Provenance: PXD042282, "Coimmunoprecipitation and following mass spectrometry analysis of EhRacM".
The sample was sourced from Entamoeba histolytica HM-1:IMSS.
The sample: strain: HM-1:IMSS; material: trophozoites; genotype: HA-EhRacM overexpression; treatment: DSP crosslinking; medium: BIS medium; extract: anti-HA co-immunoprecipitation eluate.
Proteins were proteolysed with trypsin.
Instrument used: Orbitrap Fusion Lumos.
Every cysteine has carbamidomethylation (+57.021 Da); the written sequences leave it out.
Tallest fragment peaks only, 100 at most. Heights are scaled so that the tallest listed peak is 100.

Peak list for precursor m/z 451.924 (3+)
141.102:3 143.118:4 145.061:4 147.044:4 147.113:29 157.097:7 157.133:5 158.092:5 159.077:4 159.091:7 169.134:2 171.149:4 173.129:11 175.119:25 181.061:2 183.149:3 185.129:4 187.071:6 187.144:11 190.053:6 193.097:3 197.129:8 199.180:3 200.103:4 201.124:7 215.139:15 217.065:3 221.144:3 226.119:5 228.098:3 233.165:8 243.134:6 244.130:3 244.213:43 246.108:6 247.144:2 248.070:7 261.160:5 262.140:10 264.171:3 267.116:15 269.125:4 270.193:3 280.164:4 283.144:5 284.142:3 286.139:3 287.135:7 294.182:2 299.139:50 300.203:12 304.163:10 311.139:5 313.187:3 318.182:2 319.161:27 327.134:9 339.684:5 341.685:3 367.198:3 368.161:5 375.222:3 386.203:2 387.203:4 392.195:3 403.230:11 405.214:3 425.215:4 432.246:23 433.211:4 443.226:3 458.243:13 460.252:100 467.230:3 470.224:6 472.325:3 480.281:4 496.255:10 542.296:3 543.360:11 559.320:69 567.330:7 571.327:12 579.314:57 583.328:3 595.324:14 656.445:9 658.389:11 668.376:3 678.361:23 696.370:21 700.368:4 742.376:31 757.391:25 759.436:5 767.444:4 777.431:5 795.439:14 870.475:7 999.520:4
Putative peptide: KYGFVTVVGVER (prob. 99%)
Intensity explained: 37%
Bond coverage: 8 of 11
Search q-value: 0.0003
Residues whose order the peaks leave open: K1-F4
Labelled peaks: y1-17 = 158.092; y1 = 175.119; a2 = 264.171; y5^2+ = 280.164; int GVE = 286.139; y2-17 = 287.135; y2 = 304.163; b6-18^2+ = 339.684; int YGF = 368.161; y3-17 = 386.203; y3 = 403.230; int GFVT = 405.214; y4-17 = 443.226; y4 = 460.252; int YGFV = 467.230; b4 = 496.255; y5-17 = 542.296; y5 = 559.320; a5 = 567.330; b5 = 595.324; y6 = 658.389; a6 = 668.376; b6-18 = 678.361; b6 = 696.370; y7 = 759.436; a7 = 767.444; b7-18 = 777.431; b7 = 795.439